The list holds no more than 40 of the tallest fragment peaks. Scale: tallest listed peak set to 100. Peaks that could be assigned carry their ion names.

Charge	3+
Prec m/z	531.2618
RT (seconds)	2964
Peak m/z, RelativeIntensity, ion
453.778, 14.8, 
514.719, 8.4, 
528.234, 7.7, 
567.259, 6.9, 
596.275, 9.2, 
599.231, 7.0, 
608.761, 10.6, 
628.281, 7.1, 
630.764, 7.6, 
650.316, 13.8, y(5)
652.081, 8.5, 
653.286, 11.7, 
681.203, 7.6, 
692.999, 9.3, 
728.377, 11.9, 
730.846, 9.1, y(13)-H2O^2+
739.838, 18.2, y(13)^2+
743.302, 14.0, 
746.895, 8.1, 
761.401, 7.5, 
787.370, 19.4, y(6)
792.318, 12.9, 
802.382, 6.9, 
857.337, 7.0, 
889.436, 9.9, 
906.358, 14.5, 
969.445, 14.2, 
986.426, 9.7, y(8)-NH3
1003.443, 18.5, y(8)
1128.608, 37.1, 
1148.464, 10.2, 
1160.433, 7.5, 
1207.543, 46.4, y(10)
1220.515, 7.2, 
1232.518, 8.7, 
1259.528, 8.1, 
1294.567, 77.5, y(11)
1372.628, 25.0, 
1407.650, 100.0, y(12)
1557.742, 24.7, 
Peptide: LALSGFDTHFNQNK (90%)
Error: -9.7 ppm; Intensity explained: 47%; Precursor neutral mass: 1590.764 Da

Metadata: For digestion, trypsin was used. Acquisition instrument: timsTOF Pro.